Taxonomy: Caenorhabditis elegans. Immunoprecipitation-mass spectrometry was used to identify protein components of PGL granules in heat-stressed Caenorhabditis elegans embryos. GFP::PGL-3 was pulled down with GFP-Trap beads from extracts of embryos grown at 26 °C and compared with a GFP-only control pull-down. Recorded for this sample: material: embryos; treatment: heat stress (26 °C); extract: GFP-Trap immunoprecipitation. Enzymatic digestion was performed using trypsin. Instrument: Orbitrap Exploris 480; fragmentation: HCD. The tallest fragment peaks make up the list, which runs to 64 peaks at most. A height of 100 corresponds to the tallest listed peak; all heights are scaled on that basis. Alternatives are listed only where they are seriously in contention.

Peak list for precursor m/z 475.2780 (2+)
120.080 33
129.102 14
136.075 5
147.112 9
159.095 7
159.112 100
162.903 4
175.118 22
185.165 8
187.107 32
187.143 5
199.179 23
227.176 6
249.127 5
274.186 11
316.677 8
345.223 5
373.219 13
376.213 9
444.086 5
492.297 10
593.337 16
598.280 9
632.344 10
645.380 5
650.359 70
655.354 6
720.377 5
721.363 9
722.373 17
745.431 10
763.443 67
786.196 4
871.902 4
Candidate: SVIGTFLGR (prob. 0.99)
PTMs: none
Calculated monoisotopic mass: 948.5393 Da
Precursor mass error: +2.3 ppm
Matched intensity: 68%
Cleavages seen: 5 of 8
Protein: Protein kinase domain-containing protein (dlgr-1, A0A1T5HV05)
Location: 13-21
Species: Caenorhabditis elegans
Precursor neutral mass: 948.541 Da
Stretches of unproven order: S1-V2, T5-F6, L7-G8
Identified fragments: a2 at 159.112, y6 at 650.359, y7 at 763.443, imm F at 120.080, b2 at 187.107, y1 at 175.118, y5 at 593.337, y7-H2O 2+ at 373.219, y6-H2O at 632.344, y7-H2O at 745.431, y6-H2O 2+ at 316.677, y3 at 345.223